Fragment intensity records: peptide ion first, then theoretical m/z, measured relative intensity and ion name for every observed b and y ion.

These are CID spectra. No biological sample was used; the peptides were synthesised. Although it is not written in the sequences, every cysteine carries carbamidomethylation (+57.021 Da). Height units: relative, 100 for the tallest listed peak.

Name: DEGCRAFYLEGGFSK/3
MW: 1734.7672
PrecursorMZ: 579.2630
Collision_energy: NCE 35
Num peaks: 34
191.11 1 y3++
234.14 3 y2
245.08 7 b2
248.13 1 y5++
302.10 3 b3
345.14 4 b6++
369.20 10 y7++
381.21 1 y3
418.67 15 b7++
438.23 8 y4
450.73 13 y8++
462.13 4 b4
495.26 51 y5
500.20 26 b8++
524.26 2 y9++
556.75 42 b9++
618.23 3 b5
621.27 47 b10++
624.30 56 y6
637.83 14 y11++
649.78 10 b11++
678.29 4 b12++
689.27 7 b6
717.85 5 y12++
737.38 34 y7
746.36 100 y13++
751.82 3 b13++
795.34 9 b14++
810.88 2 y14++
836.34 10 b7
900.45 16 y8
999.40 10 b8
1047.51 1 y9
1112.48 3 b9

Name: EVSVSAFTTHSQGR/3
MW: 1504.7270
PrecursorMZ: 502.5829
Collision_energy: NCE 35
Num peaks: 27
175.12 1 y1
224.12 1 y4++
229.12 3 b2
232.14 1 y2
292.65 1 y5++
316.15 2 b3
343.17 12 y6++
360.20 1 y3
393.70 23 y7++
415.22 2 b4
447.23 2 y4
467.23 24 y8++
502.25 1 b5
530.26 1 b10++
546.27 100 y10++
573.29 1 b6
584.29 3 y5
595.80 9 y11++
639.32 12 y12++
666.31 1 b13++
685.34 13 y6
688.85 5 y13++
720.36 1 b7
786.39 4 y7
821.40 1 b8
922.45 1 b9
1004.49 1 y9

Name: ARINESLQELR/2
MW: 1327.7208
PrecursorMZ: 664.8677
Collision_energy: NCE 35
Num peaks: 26
228.15 5 b2
288.20 55 y2
292.66 1 b5++
336.18 1 b6++
341.23 1 b3
373.21 1 y6++
392.72 1 b7++
417.25 4 y3
455.27 4 b4
494.76 1 y8++
521.27 4 b9++
545.30 8 y4
551.30 1 y9++
577.81 1 b10++
584.32 26 b5
629.35 2 y10++
658.39 6 y5
671.35 3 b6
745.42 43 y6
784.43 14 b7
874.46 11 y7
912.49 18 b8
988.51 19 y8
1041.53 100 b9
1101.59 27 y9
1154.62 20 b10

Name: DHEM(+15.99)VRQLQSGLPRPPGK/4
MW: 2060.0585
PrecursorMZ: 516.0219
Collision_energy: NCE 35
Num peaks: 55
147.11 1 y1
151.10 1 y3++
185.45 1 y5+++
204.13 1 y2
253.09 16 b2
255.50 2 y7+++
262.12 1 b6+++
265.09 1 b4++
274.50 1 y8+++
301.19 1 y3
303.52 1 y9+++
326.20 38 y6++
342.50 2 b8+++
346.20 1 y10+++
382.14 5 b3
385.19 4 b9+++
392.67 3 b6++
398.24 7 y4
411.25 2 y8++
414.20 5 b10+++
433.20 3 b11+++
454.77 7 y9++
456.70 10 b7++
478.62 8 y13+++
503.25 7 b13+++
511.64 1 y14+++
529.17 4 b4
554.34 5 y5
555.28 8 b14+++
575.34 5 y11++
577.27 19 b9++
587.63 4 b15+++
603.66 69 y16+++
620.79 8 b10++
628.24 5 b5
638.99 58 b17+++
639.37 58 y12++
649.30 77 b11++
649.35 77 y17+++
651.39 100 y6
705.84 16 b12++
717.42 3 y13++
754.37 1 b13++
764.48 2 y7
784.34 2 b6
821.50 2 y8
832.42 5 b14++
880.95 1 b15++
908.53 4 y9
912.40 1 b7
929.47 1 b16++
1025.48 1 b8
1036.59 1 y10
1153.54 1 b9
1410.68 1 b12

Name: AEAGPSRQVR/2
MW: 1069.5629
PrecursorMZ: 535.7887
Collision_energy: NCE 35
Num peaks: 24
175.12 4 y1
201.09 5 b2
272.12 2 b3
274.19 2 y2
323.19 1 y5++
329.15 2 b4
335.17 1 b7++
371.72 7 y6++
399.20 1 b8++
400.23 6 y7++
402.25 4 y3
426.20 1 b5
435.75 100 y8++
448.73 4 b9++
500.27 8 y9++
513.23 19 b6
558.35 3 y4
645.38 3 y5
669.33 7 b7
742.43 2 y6
797.39 3 b8
799.45 1 y7
870.49 1 y8
896.46 10 b9

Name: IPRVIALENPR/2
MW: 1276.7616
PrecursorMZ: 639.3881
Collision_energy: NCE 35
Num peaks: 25
211.14 6 b2
272.17 16 y2
290.20 2 b5++
350.19 19 y6++
367.25 17 b3
382.26 2 b7++
386.21 55 y3
456.27 9 y8++
466.31 8 b4
515.26 37 y4
534.32 60 y9++
552.33 13 b10++
579.40 32 b5
582.85 50 y10++
628.34 31 y5
650.43 12 b6
699.38 41 y6
763.52 30 b7
812.46 49 y7
892.56 100 b8
911.53 75 y8
1006.60 65 b9
1067.63 4 y9
1103.66 33 b10
1164.68 1 y10

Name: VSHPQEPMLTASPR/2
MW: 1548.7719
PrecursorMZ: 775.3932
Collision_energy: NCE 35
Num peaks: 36
272.17 1 y2
324.17 14 b3
359.20 2 y3
388.19 1 b7++
388.21 1 y7++
421.22 1 b4
430.24 2 y4
436.74 1 y8++
501.26 1 y9++
510.25 1 b9++
531.29 8 y5
549.28 2 b5
560.78 1 b10++
565.29 1 y10++
596.29 1 b11++
613.81 27 y11++
639.81 1 b12++
644.37 3 y6
678.32 14 b6
682.34 35 y12++
688.34 1 b13++
725.86 8 y13++
775.37 1 b7
775.41 1 y7
872.47 38 y8
906.41 1 b8
1001.51 13 y9
1019.50 4 b9
1120.55 1 b10
1129.57 10 y10
1191.58 2 b11
1226.62 100 y11
1278.61 2 b12
1363.68 1 y12
1375.67 1 b13
1450.71 1 y13

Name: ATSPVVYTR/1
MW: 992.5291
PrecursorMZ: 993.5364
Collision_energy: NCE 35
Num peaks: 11
357.18 1 b4
439.23 45 y3
456.25 25 b5
538.30 33 y4
555.31 22 b6
637.37 3 y5
718.38 24 b7
734.42 100 y6
819.42 10 b8
821.45 45 y7
922.50 5 y8

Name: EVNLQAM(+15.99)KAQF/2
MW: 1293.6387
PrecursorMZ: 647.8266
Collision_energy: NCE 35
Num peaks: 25
229.12 1 b2
294.14 15 y2
343.16 4 b3
356.18 2 y6++
365.18 3 y3
420.21 1 y7++
465.74 4 b8++
476.75 7 y8++
493.28 13 y4
501.26 23 b9++
533.77 12 y9++
565.29 100 b10++
583.31 3 y10++
584.30 11 b5
640.31 9 y5
655.34 2 b6
711.35 22 y6
802.38 9 b7
839.41 13 y7
930.47 7 b8
952.49 5 y8
1001.51 47 b9
1066.54 4 y9
1129.57 3 b10
1165.60 1 y10

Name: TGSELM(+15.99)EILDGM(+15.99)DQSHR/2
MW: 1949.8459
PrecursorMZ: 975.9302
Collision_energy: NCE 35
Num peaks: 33
312.18 3 y2
375.15 1 b4
399.21 7 y3
481.19 1 y8++
488.24 4 b5
527.27 21 y4
594.28 1 y10++
635.27 1 b6
642.30 12 y5
658.80 2 y11++
732.32 3 y12++
764.31 8 b7
789.33 13 y6
846.35 100 y7
853.38 1 y14++
877.40 16 b8
896.90 5 y15++
961.38 41 y8
990.48 5 b9
1074.46 46 y9
1105.51 40 b10
1162.53 2 b11
1187.55 19 y10
1309.57 1 b12
1316.59 17 y11
1424.59 8 b13
1463.63 8 y12
1552.65 3 b14
1576.71 1 y13
1639.68 2 b15
1705.75 1 y14
1776.74 7 b16
1792.78 1 y15

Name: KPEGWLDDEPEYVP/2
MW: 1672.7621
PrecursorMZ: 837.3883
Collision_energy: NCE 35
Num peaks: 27
355.20 1 b3
378.20 1 y3
412.22 1 b4
471.22 1 b8++
507.24 1 y4
584.27 1 b10++
598.30 2 b5
604.30 1 y5
648.79 1 b11++
711.38 1 b6
730.32 11 b12++
733.34 1 y6
779.86 100 b13++
826.41 1 b7
848.37 1 y7
941.44 1 b8
963.39 1 y8
1070.48 2 b9
1076.48 1 y9
1167.53 1 b10
1262.56 1 y10
1296.57 1 b11
1319.58 1 y11
1448.62 1 y12
1459.64 2 b12
1545.67 1 y13
1558.71 3 b13

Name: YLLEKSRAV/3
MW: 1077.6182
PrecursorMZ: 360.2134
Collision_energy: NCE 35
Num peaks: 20
118.09 2 y1
173.12 1 y3++
189.12 1 y2
216.63 1 y4++
277.15 16 b2
280.68 3 y5++
324.19 1 b5++
345.20 14 y6++
345.22 14 y3
390.24 1 b3
401.74 100 y7++
432.26 4 y4
445.76 1 b7++
458.28 31 y8++
481.28 1 b8++
519.28 1 b4
560.35 2 y5
647.38 1 b5
689.39 1 y6
802.48 1 y7

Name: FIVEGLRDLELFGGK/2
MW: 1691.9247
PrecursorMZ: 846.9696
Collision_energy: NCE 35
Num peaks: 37
261.16 28 y3
261.16 28 b2
360.23 6 b3
382.22 1 y7++
408.22 38 y4
408.24 38 b7++
489.27 7 b4
521.31 55 y5
522.30 18 b9++
546.29 3 b5
574.33 3 y10++
586.82 8 b10++
602.84 52 y11++
643.36 9 b11++
650.35 19 y6
667.36 18 y12++
716.89 58 y13++
716.90 58 b12++
745.41 11 b13++
763.43 44 y7
773.44 18 y14++
773.92 18 b14++
815.48 55 b7
878.46 17 y8
930.50 51 b8
1034.56 14 y9
1043.59 29 b9
1147.65 9 y10
1172.63 100 b10
1204.67 27 y11
1285.72 73 b11
1333.71 18 y12
1432.78 85 y13
1432.78 85 b12
1489.80 25 b13
1545.86 2 y14
1546.83 21 b14